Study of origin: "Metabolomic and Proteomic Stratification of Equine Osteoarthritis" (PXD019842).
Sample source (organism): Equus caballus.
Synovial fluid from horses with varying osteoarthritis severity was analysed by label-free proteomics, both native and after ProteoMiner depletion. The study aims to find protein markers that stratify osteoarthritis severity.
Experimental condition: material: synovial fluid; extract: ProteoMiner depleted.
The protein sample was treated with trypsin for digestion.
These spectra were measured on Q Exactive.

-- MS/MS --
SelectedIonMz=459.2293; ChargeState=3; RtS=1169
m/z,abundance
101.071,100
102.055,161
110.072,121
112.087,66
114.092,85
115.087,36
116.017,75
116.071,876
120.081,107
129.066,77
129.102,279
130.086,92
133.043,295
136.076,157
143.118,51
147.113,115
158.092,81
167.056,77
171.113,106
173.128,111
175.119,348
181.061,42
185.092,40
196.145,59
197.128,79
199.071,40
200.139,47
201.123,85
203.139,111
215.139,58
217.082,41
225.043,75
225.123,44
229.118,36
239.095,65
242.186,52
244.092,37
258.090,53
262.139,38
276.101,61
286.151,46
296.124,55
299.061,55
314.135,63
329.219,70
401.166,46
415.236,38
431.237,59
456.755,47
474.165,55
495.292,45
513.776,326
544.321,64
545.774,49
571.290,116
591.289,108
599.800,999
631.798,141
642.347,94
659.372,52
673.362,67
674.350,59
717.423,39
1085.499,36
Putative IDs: {"IGDNM(+15.99)RELQQR": "90%"}
Mods: oxidation on M5
Formula: C54H94N20O20S
Calculated mass: 1374.6674 Da
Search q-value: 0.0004
Organism: Equus caballus
Precursor neutral mass: 1374.666 Da
Ion assignments: 175.119 = y1, 431.237 = y3, 544.321 = y4, 673.362 = y5, 415.236 = y6 2+, 545.774 = y8 2+, 631.798 = y10 2+, 171.113 = b2, 158.092 = y1-NH3, 286.151 = y2-NH3, 513.776 = y8-CH4SO 2+, 599.800 = y10-CH4SO 2+, 143.118 = a2, 101.071 = imm Q, 102.055 = imm E, 112.087 = imm R-NH3